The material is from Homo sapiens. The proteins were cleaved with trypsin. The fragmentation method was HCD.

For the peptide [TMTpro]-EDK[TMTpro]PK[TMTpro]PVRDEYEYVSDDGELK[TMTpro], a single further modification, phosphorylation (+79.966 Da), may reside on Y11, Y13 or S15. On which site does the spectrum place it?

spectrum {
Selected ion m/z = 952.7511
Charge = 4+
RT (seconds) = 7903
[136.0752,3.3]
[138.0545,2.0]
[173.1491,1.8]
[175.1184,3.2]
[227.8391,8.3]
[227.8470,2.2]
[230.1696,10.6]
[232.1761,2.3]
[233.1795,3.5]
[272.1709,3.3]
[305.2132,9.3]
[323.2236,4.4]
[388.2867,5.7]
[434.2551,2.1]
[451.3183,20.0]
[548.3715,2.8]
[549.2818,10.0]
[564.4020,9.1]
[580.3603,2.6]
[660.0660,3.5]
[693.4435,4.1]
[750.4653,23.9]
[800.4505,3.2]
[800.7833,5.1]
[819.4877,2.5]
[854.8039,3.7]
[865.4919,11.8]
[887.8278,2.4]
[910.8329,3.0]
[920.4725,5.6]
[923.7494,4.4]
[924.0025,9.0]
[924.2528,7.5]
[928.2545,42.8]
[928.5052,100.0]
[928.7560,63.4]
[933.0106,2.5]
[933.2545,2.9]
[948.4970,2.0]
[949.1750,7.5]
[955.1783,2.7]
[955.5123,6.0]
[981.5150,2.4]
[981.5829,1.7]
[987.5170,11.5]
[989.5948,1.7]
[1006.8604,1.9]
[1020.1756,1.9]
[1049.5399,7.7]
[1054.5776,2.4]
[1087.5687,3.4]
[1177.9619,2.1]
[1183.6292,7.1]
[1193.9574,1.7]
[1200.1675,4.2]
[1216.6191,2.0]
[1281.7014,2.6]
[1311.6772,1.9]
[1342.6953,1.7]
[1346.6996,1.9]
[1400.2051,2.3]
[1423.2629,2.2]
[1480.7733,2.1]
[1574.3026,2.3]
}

Supporting ion data: b13 3+ at 854.8039, b14 3+ at 887.8278 and b13 2+ at 1281.7014. Fit: S15, not Y13. Looking at b12 3+ at 800.4505, b13 3+ at 854.8039 and b12 2+ at 1200.1675, the match is with S15, not with Y11. The modification is assigned to S15: [TMTpro]-EDK[TMTpro]PK[TMTpro]PVRDEYEYVS[Phospho]DDGELK[TMTpro].

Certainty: 0.99
Peak labels: 451.3183 y1, 564.4020 y2, 693.4435 y3, 750.4653 y4, 865.4919 y5, 434.2551 b1, 549.2818 b2, 981.5829 b3, 989.5948 b9 2+, 660.0660 b9 3+, 1200.1675 b12 2+, 800.4505 b12 3+, 1281.7014 b13 2+, 854.8039 b13 3+, 887.8278 b14 3+, 1020.1756 b17 3+, 1049.5399 y7-H3PO4, 1311.6772 y9-H3PO4, 1423.2629 b16-H3PO4 2+, 1480.7733 b17-H3PO4 2+, 928.2545 precursor-H3PO4 4+, 948.4970 precursor-NH3 4+, 136.0752 immonium Y, 305.2132 tag ion, 800.7833 b12 3+ isotope, 928.5052 precursor-H3PO4 4+ isotope, 928.7560 precursor-H3PO4 4+ 2nd isotope